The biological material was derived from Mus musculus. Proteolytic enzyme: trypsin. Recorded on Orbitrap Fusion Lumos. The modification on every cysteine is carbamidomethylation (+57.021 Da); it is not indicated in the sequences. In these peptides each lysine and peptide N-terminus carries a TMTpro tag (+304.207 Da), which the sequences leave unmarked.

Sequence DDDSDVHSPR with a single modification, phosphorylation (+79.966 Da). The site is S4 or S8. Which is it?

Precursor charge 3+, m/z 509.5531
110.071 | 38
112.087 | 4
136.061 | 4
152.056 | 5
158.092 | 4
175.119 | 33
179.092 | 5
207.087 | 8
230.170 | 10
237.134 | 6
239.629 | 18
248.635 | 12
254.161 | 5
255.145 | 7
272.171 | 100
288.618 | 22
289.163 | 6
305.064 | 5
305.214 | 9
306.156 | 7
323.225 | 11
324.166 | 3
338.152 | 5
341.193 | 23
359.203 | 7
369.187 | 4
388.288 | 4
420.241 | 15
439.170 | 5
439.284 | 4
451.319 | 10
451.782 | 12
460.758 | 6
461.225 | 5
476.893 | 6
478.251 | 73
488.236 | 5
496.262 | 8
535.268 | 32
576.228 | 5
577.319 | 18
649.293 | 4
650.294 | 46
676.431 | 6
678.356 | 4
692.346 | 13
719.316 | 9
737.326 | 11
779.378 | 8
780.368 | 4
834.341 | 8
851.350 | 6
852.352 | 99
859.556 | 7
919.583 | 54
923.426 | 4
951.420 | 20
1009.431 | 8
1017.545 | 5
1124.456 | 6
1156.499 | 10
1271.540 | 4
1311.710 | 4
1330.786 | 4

The fragment evidence, y4 2+ at 288.618, b5 at 852.352 and b6 at 951.420, agrees with S8 but not with S4. The residue carrying it is S8: DDDSDVHS(ph)PR.

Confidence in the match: near certain
Fragment matches: 175.119 -> y1, 272.171 -> y2, 439.170 -> y3, 576.228 -> y4, 288.618 -> y4 2+, 338.152 -> y5 2+, 420.241 -> b1, 535.268 -> b2, 650.294 -> b3, 737.326 -> b4, 852.352 -> b5, 951.420 -> b6, 158.092 -> y1-NH3, 254.161 -> y2-H2O, 255.145 -> y2-NH3, 341.193 -> y3-H3PO4, 478.251 -> y4-H3PO4, 239.629 -> y4-H3PO4 2+, 577.319 -> y5-H3PO4, 289.163 -> y5-H3PO4 2+, 692.346 -> y6-H3PO4, 779.378 -> y7-H3PO4, 1009.431 -> y9-H3PO4, 719.316 -> b4-H2O, 834.341 -> b5-H2O, 923.426 -> a6, 476.893 -> prec-H3PO4 3+, 237.134 -> int(VH), 305.064 -> int(HS(ph)), 110.071 -> imm. H, 112.087 -> imm. R-NH3, 305.214 -> intact tag